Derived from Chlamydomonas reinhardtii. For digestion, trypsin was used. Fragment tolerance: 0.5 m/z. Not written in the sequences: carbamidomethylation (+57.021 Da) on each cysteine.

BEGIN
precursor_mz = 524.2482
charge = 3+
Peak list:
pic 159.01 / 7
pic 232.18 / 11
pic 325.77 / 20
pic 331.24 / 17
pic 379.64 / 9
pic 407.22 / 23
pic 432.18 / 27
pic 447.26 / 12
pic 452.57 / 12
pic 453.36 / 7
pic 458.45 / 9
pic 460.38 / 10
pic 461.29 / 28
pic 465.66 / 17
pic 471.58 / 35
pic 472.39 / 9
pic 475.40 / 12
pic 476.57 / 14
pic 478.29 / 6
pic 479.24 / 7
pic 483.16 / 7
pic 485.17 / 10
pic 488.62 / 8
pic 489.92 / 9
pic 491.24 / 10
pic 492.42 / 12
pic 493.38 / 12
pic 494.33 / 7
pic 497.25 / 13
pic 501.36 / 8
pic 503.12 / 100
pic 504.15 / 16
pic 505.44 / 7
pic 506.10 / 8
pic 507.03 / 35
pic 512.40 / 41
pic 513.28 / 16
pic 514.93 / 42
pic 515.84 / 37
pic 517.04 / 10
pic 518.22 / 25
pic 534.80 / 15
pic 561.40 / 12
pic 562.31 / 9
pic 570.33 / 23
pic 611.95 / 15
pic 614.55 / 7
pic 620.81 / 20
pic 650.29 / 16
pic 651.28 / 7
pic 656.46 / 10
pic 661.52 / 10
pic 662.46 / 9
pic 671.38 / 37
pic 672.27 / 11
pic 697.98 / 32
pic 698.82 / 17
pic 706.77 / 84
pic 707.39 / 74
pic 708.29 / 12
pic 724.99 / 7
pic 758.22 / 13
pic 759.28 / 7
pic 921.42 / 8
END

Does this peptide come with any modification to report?
Yes - oxidation on M9.

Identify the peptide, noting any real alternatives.
1. SAANREEYM[+15.9949]ATVGR: 99%

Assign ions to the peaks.
159.01 b2 | 232.18 y2 | 325.77 y6++ | 331.24 y3 | 379.64 b7++ | 407.22 y7++ | 432.18 y4 | 461.29 b8++ | 471.58 y8++ or y12+++ | 483.16 b5-NH3 | 485.17 y5-H2O | 503.12 y5 | 504.15 y5 13C | 518.22 parent-H2O+++ | 534.80 b9++ | 561.40 b10-H2O++ | 570.33 b10++ | 614.55 y10++ | 620.81 b11++ | 650.29 y6 | 651.28 y6 13C | 671.38 y11++ | 706.77 y12++ | 758.22 b7 | 759.28 b7 13C | 921.42 b8

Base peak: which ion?
Assignment for m/z 503.12: y5, i.e. the last 5 residues (ATVGR), charge 1+.

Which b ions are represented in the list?
b2, b7, b8, b9, b10 and b11.

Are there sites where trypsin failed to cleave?
Cleavage was missed after R5, for a total of 1.

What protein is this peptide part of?
Small ribosomal subunit protein uS3 C-terminal domain-containing protein (CHLRE_11g467702v5, A0A2K3D7R0), residues 372 to 385.